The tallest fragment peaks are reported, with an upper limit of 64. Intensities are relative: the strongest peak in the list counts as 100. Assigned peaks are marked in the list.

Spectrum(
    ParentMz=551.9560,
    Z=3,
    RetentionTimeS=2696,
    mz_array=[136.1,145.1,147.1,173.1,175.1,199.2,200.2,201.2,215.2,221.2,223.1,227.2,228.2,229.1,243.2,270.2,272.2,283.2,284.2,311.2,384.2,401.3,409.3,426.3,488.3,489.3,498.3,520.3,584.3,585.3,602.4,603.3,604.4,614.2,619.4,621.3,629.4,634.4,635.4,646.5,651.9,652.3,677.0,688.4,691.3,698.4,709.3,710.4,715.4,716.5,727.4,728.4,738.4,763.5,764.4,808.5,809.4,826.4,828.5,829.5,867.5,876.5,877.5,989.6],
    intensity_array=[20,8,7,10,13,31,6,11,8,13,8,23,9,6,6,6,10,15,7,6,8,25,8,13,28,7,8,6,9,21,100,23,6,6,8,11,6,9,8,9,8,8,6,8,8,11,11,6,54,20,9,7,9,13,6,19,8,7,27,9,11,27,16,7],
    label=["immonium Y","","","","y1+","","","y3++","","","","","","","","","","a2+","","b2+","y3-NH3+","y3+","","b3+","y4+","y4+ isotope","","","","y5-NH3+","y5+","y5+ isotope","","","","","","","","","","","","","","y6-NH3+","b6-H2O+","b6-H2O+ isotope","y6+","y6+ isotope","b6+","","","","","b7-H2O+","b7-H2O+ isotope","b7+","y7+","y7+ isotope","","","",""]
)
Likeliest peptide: YFDITSVLINSPER, 99%
Theoretical neutral mass: 1652.8410 Da
Bonds covered: 9 of 13
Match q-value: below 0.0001
Organism: Nitrosopumilus maritimus
Residues whose order the peaks leave open: Y1-F2, I4-S6, P12-E13

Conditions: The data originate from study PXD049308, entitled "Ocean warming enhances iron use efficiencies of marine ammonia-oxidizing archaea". In terms of species, the sample is from Nitrosopumilus maritimus SCM1. The study asks how growth temperature and iron availability interact to shape iron requirements and iron use efficiency in the marine ammonia-oxidizing archaeon Nitrosopumilus maritimus SCM1. Cultures were grown at 23, 27 and 32 °C under low-iron (250 nM) and high-iron (1.25 µM) conditions, and whole-cell proteomes were compared. Sample details: strain: SCM1; material: whole cells; medium: trace metal clean medium with 1 mM ammonia. Digestion protease: trypsin. Spectrometer: Orbitrap Fusion. Fragment masses are of low resolution, good to about 0.5 m/z.